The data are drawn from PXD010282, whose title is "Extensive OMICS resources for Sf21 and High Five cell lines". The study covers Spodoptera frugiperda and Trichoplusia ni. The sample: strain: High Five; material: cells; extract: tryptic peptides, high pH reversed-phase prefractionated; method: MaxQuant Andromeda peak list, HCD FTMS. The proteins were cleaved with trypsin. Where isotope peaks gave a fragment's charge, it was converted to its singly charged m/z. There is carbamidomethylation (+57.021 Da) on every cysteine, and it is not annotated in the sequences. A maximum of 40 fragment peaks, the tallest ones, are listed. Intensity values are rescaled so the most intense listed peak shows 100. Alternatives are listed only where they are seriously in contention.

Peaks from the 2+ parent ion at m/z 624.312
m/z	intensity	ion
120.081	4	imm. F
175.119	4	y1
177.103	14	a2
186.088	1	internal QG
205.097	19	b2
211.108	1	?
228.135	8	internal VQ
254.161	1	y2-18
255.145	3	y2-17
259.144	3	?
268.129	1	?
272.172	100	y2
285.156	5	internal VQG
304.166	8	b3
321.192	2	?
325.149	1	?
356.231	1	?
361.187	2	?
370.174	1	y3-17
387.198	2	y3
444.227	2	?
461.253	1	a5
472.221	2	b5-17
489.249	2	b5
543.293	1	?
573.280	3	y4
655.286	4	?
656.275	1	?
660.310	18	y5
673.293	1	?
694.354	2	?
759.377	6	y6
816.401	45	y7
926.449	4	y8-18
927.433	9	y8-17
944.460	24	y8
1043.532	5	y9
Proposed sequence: GFVQGVSWDPR [very strong]
Intensity explained: 93%
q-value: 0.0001
Observed mass: 1246.609 Da